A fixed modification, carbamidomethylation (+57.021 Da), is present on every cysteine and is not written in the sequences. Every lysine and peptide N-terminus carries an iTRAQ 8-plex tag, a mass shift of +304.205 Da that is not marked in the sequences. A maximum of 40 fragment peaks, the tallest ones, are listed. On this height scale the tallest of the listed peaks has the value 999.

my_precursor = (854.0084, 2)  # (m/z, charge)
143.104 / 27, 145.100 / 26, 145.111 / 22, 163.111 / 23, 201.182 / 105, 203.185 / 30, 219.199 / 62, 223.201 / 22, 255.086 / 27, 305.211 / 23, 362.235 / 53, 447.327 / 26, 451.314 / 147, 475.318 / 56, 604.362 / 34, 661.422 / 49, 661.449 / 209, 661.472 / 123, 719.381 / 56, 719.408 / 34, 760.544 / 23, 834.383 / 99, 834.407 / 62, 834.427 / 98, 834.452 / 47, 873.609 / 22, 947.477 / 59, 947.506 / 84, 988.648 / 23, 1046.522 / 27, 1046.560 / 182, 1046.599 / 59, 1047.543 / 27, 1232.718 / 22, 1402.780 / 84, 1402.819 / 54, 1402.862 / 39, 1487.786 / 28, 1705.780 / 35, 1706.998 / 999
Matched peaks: 305.211 [tag ion]; 362.235 [b1]; 447.327 [a2]; 451.314 [y1]; 475.318 [b2]; 604.362 [b3]; 661.449 [y3]; 719.381 [b4]; 834.407 [b5]; 873.609 [y5]; 947.506 [b6]; 988.648 [y6]; 1046.560 [b7]; 1232.718 [y8]
Assignment: GIEDDIVPLK (confident)
Modified residues: only the fixed ones
Chemical formula: C63[13C]14H131N17[15N]2O23
Theoretical neutral mass: 1706.0076 Da
Mass error: -3.1 ppm
Matched intensity: 31%
Backbone bonds with an ion: 8 of 9
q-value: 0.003
Observed mass: 1706.002 Da
Termini: one end was not made by the enzyme
Stretches of unproven order: P8-L9

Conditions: The sample was taken from Arachis hypogaea. Conditions of this sample: run type: fraction series; material: shell; extract: high-pH reversed-phase peptide fraction; itraq channels: mixed treatment conditions. Proteolytic enzyme: trypsin. What were the spectra measured on? TripleTOF 5600.